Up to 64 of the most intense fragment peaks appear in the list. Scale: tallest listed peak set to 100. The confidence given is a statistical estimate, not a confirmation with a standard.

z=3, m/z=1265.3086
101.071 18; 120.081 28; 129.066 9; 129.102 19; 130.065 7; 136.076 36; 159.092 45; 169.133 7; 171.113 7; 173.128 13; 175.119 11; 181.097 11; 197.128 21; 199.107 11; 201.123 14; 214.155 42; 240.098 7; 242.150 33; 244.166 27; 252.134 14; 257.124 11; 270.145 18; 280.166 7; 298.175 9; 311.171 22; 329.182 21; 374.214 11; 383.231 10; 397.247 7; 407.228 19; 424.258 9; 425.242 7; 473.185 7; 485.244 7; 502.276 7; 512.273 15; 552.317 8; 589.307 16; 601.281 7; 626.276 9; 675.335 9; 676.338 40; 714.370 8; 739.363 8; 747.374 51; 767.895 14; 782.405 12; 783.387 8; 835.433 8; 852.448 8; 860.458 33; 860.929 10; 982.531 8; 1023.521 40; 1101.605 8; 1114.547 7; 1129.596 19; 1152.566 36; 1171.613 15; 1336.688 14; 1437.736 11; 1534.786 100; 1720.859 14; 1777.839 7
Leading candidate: QISIQQTAFDVEKLDDELWPTALEYLASSQGAAR (prob. 90%)
Mods: none
Molecular formula: C168H261N43O57
Calculated monoisotopic mass: 3792.8846 Da
Intensity explained: 78%
Bond coverage: 15 of 33
From protein: IP09724p (Dmel\CG15877, Q9W019)
Residues: 197-230
Measured neutral mass: 3792.904 Da
Identified fragments: 101.071 is a1 | 120.081 is imm(F) | 129.066 is int GA | 136.076 is imm(Y) | 159.092 is imm(W) | 171.113 is int PT-CO | 173.128 is int IS-CO | 175.119 is y1 | 181.097 is int PT-H2O | 199.107 is int PT | 201.123 is int IS | 214.155 is a2 | 242.150 is b2 | 252.134 is int PTA-H2O | 257.124 is int QQ | 270.145 is int PTA | 311.171 is b3-H2O | 329.182 is b3 | 374.214 is y4 | 383.231 is int PTAL | 424.258 is b4-H2O | 425.242 is b4-NH3 | 473.185 is int LDDE | 485.244 is y5-NH3 | 502.276 is y5 | 512.273 is int PTALE | 552.317 is b5-H2O | 589.307 is y6 | 675.335 is int PTALEY | 676.338 is y7 | 747.374 is y8 | 767.895 is y15++ | 782.405 is b7-NH3 | 860.458 is y9 | 860.929 is y16++ | 1023.521 is y10 | 1114.547 is b10-H2O | 1152.566 is y11 | 1336.688 is y13 | 1437.736 is y14 | 1534.786 is y15 | 1720.859 is y16

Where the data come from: Species: Drosophila melanogaster. Digestion protease: trypsin. Recorded with HCD fragmentation (instrument: Q Exactive).